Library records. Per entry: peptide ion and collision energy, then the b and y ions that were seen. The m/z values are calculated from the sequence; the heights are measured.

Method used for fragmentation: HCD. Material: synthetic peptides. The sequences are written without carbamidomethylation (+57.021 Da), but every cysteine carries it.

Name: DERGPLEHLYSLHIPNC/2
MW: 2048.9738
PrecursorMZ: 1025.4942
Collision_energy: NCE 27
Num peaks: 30
179.048 3 y(1)
293.091 6 y(2)
390.144 100 y(3)
401.178 1 b(3)
458.199 1 b(4)
503.228 11 y(4)
605.796 1 b(10)^2
640.287 7 y(5)
649.312 3 b(11)^2
668.336 1 b(6)
705.854 4 b(12)^2
753.371 1 y(6)
774.384 44 b(13)^2
797.379 4 b(7)
830.926 36 b(14)^2
840.403 2 y(7)
879.452 3 b(15)^2
903.459 2 y(15)^2
934.438 2 b(8)
936.474 5 b(16)^2
967.981 10 y(16)^2
1003.467 3 y(8)
1047.522 4 b(9)
1116.551 1 y(9)
1210.585 2 b(10)
1253.609 1 y(10)
1297.617 1 b(11)
1410.701 8 b(12)
1547.760 6 b(13)
1660.844 29 b(14)

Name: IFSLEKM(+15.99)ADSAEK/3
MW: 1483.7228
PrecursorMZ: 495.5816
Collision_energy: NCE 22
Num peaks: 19
147.113 1 y(1)
261.160 14 b(2)
348.192 2 b(3)
384.166 1 y(7)^2
433.228 1 b(7)^2
434.225 3 y(4)
448.213 1 y(8)^2
512.734 3 y(9)^2
549.251 1 y(5)
569.276 6 y(10)^2
569.776 2 b(10)^2
605.295 1 b(11)^2
612.792 100 y(11)^2
620.289 1 y(6)
686.327 39 y(12)^2
718.413 1 b(6)
767.324 1 y(7)
895.419 1 y(8)
1024.462 1 y(9)

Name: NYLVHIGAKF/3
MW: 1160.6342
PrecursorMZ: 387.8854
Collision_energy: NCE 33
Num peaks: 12
166.086 65 y(1)
278.114 4 b(2)
294.181 33 y(2)
336.695 100 y(6)^2
365.218 8 y(3)
386.229 63 y(7)^2
391.198 4 b(3)
422.240 59 y(4)
442.771 11 y(8)^2
535.324 68 y(5)
672.383 45 y(6)
771.451 14 y(7)

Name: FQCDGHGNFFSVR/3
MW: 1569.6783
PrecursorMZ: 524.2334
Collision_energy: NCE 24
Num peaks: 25
175.119 2 y(1)
274.187 1 y(2)
276.134 19 b(2)
328.182 1 y(5)^2
361.219 4 y(3)
373.140 2 b(6)^2
401.650 1 b(7)^2
436.165 1 b(3)
458.672 2 b(8)^2
482.243 2 y(8)^2
508.288 5 y(4)
510.754 8 y(9)^2
532.206 1 b(9)^2
551.192 1 b(4)
568.268 7 y(10)^2
605.740 1 b(10)^2
648.283 100 y(11)^2
655.356 3 y(5)
712.312 12 y(12)^2
769.399 2 y(6)
826.421 7 y(7)
916.337 1 b(8)
963.480 1 y(8)
1020.501 1 y(9)
1063.405 1 b(9)

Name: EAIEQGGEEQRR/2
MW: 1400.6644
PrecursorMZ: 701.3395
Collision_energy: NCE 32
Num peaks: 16
175.119 47 y(1)
201.087 62 b(2)
314.171 23 b(3)
416.207 11 y(7)^2
443.214 17 b(4)
459.279 36 y(3)
480.236 100 y(8)^2
544.758 30 y(9)^2
588.321 14 y(4)
601.300 31 y(10)^2
636.818 84 y(11)^2
831.407 24 y(7)
959.465 12 y(8)
1071.459 49 b(10)
1088.508 17 y(9)
1227.560 26 b(11)

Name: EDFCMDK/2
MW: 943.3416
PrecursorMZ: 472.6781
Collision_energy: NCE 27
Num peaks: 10
147.113 25 y(1)
245.077 8 b(2)
262.140 54 y(2)
277.109 5 y(4)^2
350.643 36 y(5)^2
393.180 75 y(3)
408.157 1 y(6)^2
553.211 100 y(4)
700.279 50 y(5)
815.306 16 y(6)

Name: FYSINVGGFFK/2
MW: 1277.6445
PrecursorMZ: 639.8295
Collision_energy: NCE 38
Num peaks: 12
147.113 55 y(1)
294.181 61 y(2)
311.139 45 b(2)
398.171 16 b(3)
441.248 23 y(8)^2
441.250 23 y(3)
498.271 40 y(4)
555.293 100 y(5)
654.361 48 y(6)
768.404 53 y(7)
881.488 28 y(8)
968.520 90 y(9)

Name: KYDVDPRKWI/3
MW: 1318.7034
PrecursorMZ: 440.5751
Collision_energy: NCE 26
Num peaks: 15
132.102 1 y(1)
292.166 1 b(2)
318.181 1 y(2)
350.219 100 y(5)^2
407.193 1 b(3)
446.276 1 y(3)
457.266 1 y(7)^2
501.772 1 b(8)^2
506.261 1 b(4)
514.780 1 y(8)^2
594.812 1 b(9)^2
596.311 3 y(9)^2
602.377 1 y(4)
621.288 24 b(5)
699.430 1 y(5)

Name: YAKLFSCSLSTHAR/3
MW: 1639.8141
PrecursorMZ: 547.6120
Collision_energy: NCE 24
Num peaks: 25
175.119 7 y(1)
192.111 4 y(3)^2
235.108 15 b(2)
242.635 6 y(4)^2
246.156 6 y(2)
286.151 16 y(5)^2
342.693 16 y(6)^2
363.203 7 b(3)
383.215 8 y(3)
435.713 5 b(7)^2
466.224 6 y(8)^2
476.287 17 b(4)
479.229 4 b(8)^2
484.263 34 y(4)
509.740 16 y(9)^2
571.295 100 y(5)
583.275 50 y(10)^2
623.355 7 b(5)
639.817 57 y(11)^2
684.379 21 y(6)
703.864 63 y(12)^2
710.387 7 b(6)
739.383 27 y(13)^2
771.411 26 y(7)
957.450 16 b(8)